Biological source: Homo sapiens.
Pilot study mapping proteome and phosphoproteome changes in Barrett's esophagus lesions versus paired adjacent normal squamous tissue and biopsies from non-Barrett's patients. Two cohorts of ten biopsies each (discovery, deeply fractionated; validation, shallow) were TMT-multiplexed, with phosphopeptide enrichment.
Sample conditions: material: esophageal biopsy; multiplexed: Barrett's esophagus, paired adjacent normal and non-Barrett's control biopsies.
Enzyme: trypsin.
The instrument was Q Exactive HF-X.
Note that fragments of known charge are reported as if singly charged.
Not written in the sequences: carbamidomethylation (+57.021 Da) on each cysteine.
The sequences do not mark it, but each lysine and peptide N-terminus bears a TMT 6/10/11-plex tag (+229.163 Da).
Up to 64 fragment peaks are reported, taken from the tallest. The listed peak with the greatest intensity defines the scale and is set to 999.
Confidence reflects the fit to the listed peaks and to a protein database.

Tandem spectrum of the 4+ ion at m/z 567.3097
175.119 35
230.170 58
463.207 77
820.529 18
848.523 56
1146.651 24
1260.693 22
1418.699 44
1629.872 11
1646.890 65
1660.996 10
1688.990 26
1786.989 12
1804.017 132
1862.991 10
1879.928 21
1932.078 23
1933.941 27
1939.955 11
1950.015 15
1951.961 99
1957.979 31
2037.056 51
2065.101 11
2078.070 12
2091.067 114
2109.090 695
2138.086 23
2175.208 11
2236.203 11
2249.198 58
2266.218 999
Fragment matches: 175.119 y1+ +R; 463.207 y3+ +QC; 1418.699 y10+; 1862.991 y12+ +SK; 1950.015 y13+ +S; 848.523 b4+; 1146.651 b7+ +PSN; 1260.693 b8+ +N; 1688.990 b10+ +AK; 1804.017 b11+ +D; 1932.078 b12+ +Q; 1786.989 b11-NH3+; 820.529 a4+; 1660.996 a10+; 2266.218 prec+; 230.170 tag ion
Proposed sequence: SSSKPSNNAKDQCR (99%)
Calculated mass: 2265.2104 Da | Intensity explained: 56% | Bonds covered: 9 of 13 | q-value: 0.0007 | Organism: Homo sapiens